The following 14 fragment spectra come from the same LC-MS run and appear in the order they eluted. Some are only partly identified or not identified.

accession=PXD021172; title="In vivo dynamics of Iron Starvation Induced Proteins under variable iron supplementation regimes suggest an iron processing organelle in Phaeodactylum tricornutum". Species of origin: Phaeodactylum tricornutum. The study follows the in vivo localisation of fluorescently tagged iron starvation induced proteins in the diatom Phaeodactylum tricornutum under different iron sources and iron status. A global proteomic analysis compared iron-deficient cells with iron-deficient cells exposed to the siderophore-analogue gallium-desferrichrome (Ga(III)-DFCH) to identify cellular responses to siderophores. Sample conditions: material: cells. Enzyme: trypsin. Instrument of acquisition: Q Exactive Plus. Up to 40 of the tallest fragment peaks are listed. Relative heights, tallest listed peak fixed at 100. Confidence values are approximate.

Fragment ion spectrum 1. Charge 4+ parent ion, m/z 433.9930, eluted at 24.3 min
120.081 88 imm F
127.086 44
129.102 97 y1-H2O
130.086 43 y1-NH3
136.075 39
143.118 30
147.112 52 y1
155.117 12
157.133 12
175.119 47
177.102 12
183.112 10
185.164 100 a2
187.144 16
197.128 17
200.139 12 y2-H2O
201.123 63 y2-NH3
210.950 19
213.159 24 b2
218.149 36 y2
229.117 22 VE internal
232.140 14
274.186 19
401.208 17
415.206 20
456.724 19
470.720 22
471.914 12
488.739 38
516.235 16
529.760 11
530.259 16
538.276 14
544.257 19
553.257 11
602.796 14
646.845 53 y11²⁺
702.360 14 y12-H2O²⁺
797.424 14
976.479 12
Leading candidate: VIVEPH[Oxidation]RHEGVFVAK [15%]; VIVEPHRH[Oxidation]EGVFVAK [15%]
Measured neutral mass: 1731.943 Da

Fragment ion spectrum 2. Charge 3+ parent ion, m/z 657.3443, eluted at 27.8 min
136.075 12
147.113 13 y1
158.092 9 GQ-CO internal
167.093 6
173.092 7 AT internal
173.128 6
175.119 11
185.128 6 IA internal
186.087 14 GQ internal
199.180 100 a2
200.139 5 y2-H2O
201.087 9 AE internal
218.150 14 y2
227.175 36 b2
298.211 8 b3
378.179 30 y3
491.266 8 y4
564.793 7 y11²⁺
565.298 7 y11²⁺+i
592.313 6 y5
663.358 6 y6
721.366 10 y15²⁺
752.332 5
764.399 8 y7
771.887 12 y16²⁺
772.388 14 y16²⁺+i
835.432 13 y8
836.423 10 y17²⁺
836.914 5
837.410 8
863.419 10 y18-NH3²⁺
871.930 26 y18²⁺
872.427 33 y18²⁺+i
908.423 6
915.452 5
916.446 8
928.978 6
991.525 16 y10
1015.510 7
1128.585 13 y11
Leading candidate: IIAETGAGQHGVATATIC[Carbamidomethyl]AK at M+1 [99%]
Intensity explained: 84%
Bonds covered: 14 of 19
Measured neutral mass: 1969.011 Da (M+1 peak)

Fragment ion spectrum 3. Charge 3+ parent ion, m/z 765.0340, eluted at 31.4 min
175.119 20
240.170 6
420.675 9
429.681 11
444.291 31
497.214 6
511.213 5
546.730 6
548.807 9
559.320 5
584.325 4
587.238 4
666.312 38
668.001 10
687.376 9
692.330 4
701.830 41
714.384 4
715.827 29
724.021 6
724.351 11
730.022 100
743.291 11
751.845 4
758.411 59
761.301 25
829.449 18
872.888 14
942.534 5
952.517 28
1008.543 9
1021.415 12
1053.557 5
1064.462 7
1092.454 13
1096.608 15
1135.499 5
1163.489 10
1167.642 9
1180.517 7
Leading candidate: none found
Measured neutral mass: 2292.080 Da

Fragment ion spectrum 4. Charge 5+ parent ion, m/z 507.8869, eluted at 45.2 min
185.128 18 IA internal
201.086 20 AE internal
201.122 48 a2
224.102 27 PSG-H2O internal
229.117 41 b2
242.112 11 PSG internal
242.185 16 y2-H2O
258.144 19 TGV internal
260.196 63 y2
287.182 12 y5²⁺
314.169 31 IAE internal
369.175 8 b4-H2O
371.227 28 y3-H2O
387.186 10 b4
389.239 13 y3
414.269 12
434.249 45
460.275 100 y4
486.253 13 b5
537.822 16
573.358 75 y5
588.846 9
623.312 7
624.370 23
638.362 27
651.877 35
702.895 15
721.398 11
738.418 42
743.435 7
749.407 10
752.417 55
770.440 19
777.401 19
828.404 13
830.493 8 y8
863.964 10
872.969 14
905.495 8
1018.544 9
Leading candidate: VETGVIKPGIH[Carbamidomethyl]AMFAPSGIIAEIK [25%]; VETGVIKPGIHAM[Carbamidomethyl]FAPSGIIAEIK [5%]
Measured neutral mass: 2534.398 Da

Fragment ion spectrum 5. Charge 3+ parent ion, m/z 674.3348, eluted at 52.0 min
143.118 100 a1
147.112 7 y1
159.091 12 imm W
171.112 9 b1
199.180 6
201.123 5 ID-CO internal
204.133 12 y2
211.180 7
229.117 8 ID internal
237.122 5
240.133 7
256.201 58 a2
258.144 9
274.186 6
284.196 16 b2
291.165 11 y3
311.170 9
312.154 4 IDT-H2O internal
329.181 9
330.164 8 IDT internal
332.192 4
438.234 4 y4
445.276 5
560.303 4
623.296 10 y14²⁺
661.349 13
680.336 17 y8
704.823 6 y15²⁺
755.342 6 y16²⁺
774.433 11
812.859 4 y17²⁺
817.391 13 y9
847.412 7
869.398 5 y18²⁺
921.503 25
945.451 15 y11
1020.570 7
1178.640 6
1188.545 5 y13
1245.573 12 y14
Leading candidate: [Carbamidomethyl]-IIIDTYGGWGAHGGGAFSGK [85%]
Precursor error: +1.1 ppm
Intensity explained: 71%
Bonds covered: 14 of 19
Measured neutral mass: 2019.983 Da

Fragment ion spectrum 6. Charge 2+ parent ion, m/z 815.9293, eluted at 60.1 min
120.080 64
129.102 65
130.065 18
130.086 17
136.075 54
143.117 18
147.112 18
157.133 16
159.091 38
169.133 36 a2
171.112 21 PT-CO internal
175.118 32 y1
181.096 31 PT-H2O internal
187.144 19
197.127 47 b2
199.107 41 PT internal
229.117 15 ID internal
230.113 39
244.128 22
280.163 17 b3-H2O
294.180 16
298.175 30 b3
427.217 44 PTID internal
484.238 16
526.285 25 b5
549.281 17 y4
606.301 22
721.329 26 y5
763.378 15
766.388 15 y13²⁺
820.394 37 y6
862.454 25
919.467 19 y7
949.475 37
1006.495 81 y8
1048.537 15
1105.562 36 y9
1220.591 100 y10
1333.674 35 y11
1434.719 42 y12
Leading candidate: VPTIDVSVVD[Carbamidomethyl]LTC[Carbamidomethyl]R [70%]
Measured neutral mass: 1629.844 Da

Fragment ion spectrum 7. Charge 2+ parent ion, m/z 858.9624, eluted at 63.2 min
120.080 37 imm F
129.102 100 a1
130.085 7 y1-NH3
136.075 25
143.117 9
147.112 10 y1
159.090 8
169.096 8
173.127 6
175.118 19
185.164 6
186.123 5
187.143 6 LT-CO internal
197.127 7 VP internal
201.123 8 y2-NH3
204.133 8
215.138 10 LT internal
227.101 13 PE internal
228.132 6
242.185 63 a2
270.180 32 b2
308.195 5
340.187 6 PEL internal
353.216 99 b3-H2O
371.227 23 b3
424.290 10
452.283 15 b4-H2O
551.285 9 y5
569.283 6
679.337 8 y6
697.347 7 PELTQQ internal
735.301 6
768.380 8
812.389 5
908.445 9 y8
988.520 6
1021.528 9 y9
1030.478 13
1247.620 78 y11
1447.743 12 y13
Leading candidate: [Carbamidomethyl]-VLTVPELTQQAFDAK [70%]
Measured neutral mass: 1715.910 Da

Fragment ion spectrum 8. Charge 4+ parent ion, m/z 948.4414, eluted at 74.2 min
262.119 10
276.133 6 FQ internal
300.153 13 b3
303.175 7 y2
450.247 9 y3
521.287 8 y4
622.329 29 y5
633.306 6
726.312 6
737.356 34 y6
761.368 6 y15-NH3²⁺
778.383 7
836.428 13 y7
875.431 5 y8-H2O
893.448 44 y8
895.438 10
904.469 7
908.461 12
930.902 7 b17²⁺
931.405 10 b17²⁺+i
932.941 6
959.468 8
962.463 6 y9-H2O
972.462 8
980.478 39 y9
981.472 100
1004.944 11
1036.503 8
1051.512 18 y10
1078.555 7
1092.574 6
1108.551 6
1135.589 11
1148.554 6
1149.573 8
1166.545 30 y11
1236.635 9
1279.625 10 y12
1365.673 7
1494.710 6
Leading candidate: AVETDEAM[Oxidation]AFSEQHNLAFIETSALDASGVDTAFQR at M+3 [65%]; AVETDEAMAFSEQH[Oxidation]NLAFIETSALDASGVDTAFQR at M+3 [15%]; AVETDEAM[Oxidation]AFSEQHN[Deamidated]LAFIETSALDASGVDTAFQR at M+2 [10%]
Measured neutral mass: 3789.736 Da (M+3 peak)

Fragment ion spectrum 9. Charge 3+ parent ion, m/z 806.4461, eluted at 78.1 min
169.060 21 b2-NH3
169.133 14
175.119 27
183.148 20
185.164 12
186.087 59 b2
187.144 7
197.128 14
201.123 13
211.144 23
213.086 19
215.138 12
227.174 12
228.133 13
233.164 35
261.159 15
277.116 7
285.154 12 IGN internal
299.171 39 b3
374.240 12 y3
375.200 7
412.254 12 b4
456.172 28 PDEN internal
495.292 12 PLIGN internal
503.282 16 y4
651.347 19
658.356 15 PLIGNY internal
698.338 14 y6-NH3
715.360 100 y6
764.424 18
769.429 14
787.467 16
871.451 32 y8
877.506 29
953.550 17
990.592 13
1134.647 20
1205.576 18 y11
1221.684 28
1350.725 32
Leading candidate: GQILVLTYPLIGNYGVPDENIK at M+1 [90%]
Intensity explained: 46%
Bonds covered: 8 of 21
Measured neutral mass: 2416.316 Da (M+1 peak)

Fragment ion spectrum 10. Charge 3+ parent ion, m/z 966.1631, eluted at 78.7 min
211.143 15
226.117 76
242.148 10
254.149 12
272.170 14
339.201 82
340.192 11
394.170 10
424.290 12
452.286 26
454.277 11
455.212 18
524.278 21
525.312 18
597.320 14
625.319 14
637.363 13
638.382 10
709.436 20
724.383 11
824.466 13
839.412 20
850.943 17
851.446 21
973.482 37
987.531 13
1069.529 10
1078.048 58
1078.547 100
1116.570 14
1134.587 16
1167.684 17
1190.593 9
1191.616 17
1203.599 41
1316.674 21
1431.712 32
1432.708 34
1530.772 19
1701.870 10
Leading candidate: no reliable match
Measured neutral mass: 2895.467 Da

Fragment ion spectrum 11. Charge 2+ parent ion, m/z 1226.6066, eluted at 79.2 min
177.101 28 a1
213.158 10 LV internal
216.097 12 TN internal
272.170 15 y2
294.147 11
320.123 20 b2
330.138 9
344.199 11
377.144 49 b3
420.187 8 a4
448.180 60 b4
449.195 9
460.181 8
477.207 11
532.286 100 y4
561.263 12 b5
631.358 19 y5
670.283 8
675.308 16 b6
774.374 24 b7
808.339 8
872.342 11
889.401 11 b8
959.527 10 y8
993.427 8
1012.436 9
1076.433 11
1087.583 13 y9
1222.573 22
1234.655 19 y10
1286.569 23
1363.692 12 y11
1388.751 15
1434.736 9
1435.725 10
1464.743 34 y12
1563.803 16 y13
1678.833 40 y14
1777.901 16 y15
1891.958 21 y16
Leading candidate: [Carbamidomethyl]-FDGALNVDVTEFQTNLVPYPR [70%]
Measured neutral mass: 2451.199 Da

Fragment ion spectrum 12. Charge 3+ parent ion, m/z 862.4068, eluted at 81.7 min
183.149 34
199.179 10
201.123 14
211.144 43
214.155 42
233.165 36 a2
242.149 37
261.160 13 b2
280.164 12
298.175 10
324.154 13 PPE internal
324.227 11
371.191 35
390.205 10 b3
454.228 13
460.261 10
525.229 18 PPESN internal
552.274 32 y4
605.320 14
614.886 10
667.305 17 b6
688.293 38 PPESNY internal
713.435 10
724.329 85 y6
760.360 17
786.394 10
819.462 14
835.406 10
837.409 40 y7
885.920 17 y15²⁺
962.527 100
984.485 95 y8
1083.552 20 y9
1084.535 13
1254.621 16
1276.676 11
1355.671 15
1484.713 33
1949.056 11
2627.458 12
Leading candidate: LFEYGGFPPESNYVFLGDYVDR at M+1 [90%]
Intensity explained: 43%
Bonds covered: 9 of 21
Measured neutral mass: 2584.199 Da (M+1 peak)

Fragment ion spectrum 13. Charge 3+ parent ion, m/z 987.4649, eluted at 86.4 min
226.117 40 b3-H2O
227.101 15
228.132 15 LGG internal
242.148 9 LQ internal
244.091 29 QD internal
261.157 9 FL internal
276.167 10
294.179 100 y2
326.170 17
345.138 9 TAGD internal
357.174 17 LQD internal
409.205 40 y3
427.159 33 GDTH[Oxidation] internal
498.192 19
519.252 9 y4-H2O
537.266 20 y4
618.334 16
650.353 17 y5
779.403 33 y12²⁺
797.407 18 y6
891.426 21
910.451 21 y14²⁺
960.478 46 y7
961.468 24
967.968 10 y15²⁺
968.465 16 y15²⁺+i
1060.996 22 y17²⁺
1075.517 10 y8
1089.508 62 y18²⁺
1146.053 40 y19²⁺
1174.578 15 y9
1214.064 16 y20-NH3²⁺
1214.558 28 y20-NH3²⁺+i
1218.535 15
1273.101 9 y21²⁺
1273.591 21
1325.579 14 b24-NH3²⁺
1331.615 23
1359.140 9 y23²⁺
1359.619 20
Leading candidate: ATAGDTH[Oxidation]LGGEDFDNRLVDYFLQDFK [75%]
Measured neutral mass: 2959.373 Da

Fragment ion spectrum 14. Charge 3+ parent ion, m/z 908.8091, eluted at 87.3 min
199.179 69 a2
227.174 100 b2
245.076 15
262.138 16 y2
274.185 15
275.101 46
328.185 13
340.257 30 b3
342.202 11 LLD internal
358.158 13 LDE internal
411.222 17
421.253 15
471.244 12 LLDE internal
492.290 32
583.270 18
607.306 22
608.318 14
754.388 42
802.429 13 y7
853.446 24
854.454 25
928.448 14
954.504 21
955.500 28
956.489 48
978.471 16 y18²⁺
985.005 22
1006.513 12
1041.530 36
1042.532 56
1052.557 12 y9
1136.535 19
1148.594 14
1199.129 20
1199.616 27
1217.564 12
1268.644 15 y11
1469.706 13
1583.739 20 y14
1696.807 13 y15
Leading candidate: ILLLDEATSALDAESEHLVQEAIDK at M+1 [90%]
Intensity explained: 35%
Bonds covered: 9 of 24
Measured neutral mass: 2723.405 Da (M+1 peak)